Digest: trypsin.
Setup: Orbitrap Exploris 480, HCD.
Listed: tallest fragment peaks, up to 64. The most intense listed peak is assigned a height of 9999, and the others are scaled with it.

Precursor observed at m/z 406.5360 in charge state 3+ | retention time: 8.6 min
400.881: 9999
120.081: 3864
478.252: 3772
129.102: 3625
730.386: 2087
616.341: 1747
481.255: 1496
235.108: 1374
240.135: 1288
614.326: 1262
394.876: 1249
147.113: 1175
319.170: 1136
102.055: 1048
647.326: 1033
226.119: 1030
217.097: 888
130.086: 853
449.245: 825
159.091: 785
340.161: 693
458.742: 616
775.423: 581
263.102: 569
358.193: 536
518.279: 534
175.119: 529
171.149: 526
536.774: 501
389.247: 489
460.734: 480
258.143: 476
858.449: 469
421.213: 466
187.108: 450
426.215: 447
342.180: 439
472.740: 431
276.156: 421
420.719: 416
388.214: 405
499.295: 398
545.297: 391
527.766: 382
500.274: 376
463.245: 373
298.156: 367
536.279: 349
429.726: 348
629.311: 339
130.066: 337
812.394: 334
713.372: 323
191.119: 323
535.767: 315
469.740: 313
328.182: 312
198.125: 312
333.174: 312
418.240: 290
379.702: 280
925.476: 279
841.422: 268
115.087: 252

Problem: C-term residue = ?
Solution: Arginine, written R.

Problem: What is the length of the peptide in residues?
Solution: Residues: 10.

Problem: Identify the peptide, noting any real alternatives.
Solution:
#1 FDPQNPTKDR: 99%

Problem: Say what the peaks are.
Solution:
120.081,Imm-F
175.119,y1
235.108,a2
263.102,b2
319.170,y8+++
340.161,PQN internal
418.240,y3
420.719,y7-H2O++
421.213,y7-NH3++
429.726,y7++
469.740,y8-NH3++
478.252,y8++
535.767,y9++
616.341,y5
730.386,y6
841.422,y7-NH3
858.449,y7